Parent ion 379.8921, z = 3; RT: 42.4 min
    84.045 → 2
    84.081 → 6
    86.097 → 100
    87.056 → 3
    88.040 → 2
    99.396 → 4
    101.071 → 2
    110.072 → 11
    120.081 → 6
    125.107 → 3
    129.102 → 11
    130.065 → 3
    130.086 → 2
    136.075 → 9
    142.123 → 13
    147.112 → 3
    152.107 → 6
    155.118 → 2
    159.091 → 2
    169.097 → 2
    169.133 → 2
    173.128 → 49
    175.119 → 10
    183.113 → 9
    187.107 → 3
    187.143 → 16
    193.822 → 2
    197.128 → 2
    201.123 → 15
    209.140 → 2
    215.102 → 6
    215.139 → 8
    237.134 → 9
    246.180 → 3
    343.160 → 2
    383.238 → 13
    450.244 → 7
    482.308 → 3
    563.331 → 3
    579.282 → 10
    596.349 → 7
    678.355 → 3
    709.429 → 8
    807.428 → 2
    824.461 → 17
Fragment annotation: 147.112 = y(1) +K, 246.180 = y(2) +V, 383.238 = y(3) +H, 482.308 = y(4) +V, 596.349 = y(5) +N, 709.429 = y(6) +L, 824.461 = y(7) +D, 215.139 = b(2) +LT, 129.102 = y(1)-H2O, 130.086 = y(1)-NH3, 807.428 = y(7)-NH3, 197.128 = b(2)-H2O, 187.143 = a(2), 173.128 = internal-TV-CO, 183.113 = internal-TV-H2O, 187.107 = internal-VD-CO, 201.123 = internal-TV, 209.140 = internal-VH-CO, 215.102 = internal-VD, 237.134 = internal-VH, 343.160 = internal-DLN, 450.244 = internal-NVHV, 84.081 = K-NH3 immonium, 86.097 = L/I immonium, 87.056 = N immonium, 88.040 = D immonium, 110.072 = H immonium
Leading candidate: LTVDLNVHVK
Match confidence: 99%
Other contenders: none
Modified residues: none
Formula: C51H88N14O15
Error: -0.8 ppm
Bond coverage: 8 of 9
Precursor neutral mass: 1136.654 Da
Residues whose order the peaks leave open: L1-T2

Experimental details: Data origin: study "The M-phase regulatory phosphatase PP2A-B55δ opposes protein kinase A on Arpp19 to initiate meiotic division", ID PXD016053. Source species: Xenopus laevis. Proteins trypsin-digested overnight, desalted on ZipTip C18; nanoLC (50 cm PepMap C18, 98 min gradient) on Q Exactive Plus, full scan 70,000 resolution, HCD Top20 data-dependent MS/MS. Peptides were produced with trypsin as the protease. Data acquired on Q Exactive Plus.